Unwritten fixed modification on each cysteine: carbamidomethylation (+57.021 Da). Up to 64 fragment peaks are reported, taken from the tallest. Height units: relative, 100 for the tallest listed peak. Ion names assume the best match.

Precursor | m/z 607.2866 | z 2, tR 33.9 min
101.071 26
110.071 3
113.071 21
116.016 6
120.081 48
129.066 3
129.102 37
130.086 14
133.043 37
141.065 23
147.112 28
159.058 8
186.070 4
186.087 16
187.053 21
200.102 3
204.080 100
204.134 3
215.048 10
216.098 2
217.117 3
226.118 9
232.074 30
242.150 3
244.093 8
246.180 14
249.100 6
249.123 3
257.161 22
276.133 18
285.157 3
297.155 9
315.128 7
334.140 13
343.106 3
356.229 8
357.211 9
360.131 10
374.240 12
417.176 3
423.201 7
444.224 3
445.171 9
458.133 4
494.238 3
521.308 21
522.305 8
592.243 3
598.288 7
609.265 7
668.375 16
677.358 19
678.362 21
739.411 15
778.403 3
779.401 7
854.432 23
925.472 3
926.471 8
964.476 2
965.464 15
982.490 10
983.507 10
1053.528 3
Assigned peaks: 204.080 is a2; 120.081 is imm(F); 133.043 is a1; 129.102 is y1-H2O; 232.074 is b2; 147.112 is y1; 101.071 is imm(Q); 854.432 is y7; 521.308 is y4; 276.133 is FQ internal; 668.375 is y5; 739.411 is y6; 965.464 is y8-NH3; 130.086 is y1-NH3; 246.180 is y2; 334.140 is DAF internal; 374.240 is y3; 360.131 is b3; 982.490 is y8; 357.211 is y3-NH3; 356.229 is y3-H2O; 244.093 is QD internal; 423.201 is FFQ internal; 315.128 is AQD internal; 598.288 is precursor-H2O++; 458.133 is b4-NH3; 1053.528 is y9; 343.106 is b3-NH3; 200.102 is AQ internal; 494.238 is AFFQ internal; 216.098 is QD-CO internal; 964.476 is y8-H2O
Shortlist:
1. CAQDAFFQVK, probability 0.99
Backbone bonds with an ion: 9 of 9
Taxon: Homo sapiens

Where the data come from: Sample origin: Homo sapiens. The sample: run type: fraction series; strain: MHCC97H; material: cells; health: hepatocellular carcinoma; method: Q Exactive, data-dependent LC-MS/MS. The experiment used HCD for fragmentation.